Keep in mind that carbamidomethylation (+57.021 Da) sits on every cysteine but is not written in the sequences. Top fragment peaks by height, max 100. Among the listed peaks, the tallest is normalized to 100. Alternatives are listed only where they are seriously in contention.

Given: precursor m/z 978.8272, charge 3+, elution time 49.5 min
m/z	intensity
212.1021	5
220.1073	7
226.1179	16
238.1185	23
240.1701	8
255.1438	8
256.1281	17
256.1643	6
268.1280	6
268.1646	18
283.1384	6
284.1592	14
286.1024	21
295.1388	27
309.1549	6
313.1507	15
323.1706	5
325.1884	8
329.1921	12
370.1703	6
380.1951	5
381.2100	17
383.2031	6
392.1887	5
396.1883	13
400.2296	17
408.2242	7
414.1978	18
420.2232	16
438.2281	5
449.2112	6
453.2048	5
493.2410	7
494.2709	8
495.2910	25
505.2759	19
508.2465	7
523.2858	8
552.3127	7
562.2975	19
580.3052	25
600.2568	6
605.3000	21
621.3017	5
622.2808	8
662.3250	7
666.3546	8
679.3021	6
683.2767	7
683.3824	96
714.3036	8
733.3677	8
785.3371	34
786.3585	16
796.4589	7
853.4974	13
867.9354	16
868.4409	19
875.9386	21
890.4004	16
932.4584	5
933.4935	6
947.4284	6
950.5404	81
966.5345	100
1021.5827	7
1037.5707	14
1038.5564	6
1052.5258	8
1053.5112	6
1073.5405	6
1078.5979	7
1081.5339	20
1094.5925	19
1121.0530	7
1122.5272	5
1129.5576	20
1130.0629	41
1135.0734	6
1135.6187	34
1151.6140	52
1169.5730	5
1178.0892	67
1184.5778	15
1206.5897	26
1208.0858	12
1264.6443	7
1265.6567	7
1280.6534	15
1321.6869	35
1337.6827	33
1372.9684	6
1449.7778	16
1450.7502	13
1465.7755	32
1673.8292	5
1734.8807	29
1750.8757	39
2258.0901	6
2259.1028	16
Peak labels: [(329.1921, "y3"), (400.2296, "y4"), (683.3824, "y7"), (796.4589, "y8"), (853.4974, "y9"), (966.5345, "y10"), (1037.5707, "y11"), (1094.5925, "y12"), (1151.6140, "y13"), (1280.6534, "y14"), (1337.6827, "y15"), (1465.7755, "y16"), (1750.8757, "y19"), (875.9386, "y19++"), (1052.5258, "y23++"), (2258.0901, "y25"), (1129.5576, "y25++"), (1178.0892, "y26++"), (1206.5897, "y27++"), (256.1281, "b3"), (313.1507, "b4"), (523.2858, "b6"), (580.3052, "b7"), (255.1438, "y2-NH3"), (383.2031, "y4-NH3"), (666.3546, "y7-NH3"), (1121.0530, "y25-NH3++"), (1169.5730, "y26-NH3++"), (238.1185, "b3-H2O"), (295.1388, "b4-H2O"), (392.1887, "b5-H2O"), (505.2759, "b6-H2O"), (562.2975, "b7-H2O"), (495.2910, "a6"), (552.3127, "a7"), (226.1179, "internal GPA"), (268.1646, "internal GPI"), (283.1384, "internal GPAG"), (284.1592, "internal P[Oxidation]GL"), (286.1024, "internal P[Oxidation]GD"), (309.1549, "internal GPPG"), (323.1706, "internal PGPA"), (325.1884, "internal GPIG"), (370.1703, "internal AGQP[Oxidation]"), (380.1951, "internal PGPAG"), (414.1978, "internal P[Oxidation]GDK"), (420.2232, "internal PPGPA"), (508.2465, "internal PGPAGQ"), (600.2568, "internal P[Oxidation]GDKGE"), (1130.0629, "y25++ 13C")]
Peptide candidates:
- GPTGPIGPPGPAGQP[Oxidation]GDKGEGGAP[Oxidation]GLP[Oxidation]GIAGPR (70%)

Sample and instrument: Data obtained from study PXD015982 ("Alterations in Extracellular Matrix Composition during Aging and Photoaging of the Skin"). Sample origin: Homo sapiens. The sample: material: skin, forearm (sun-exposed); extract: insoluble ECM fraction (CNBr digest). Proteolysis was carried out with trypsin. Instrument used: LTQ Orbitrap Velos. Fragmentation used: HCD.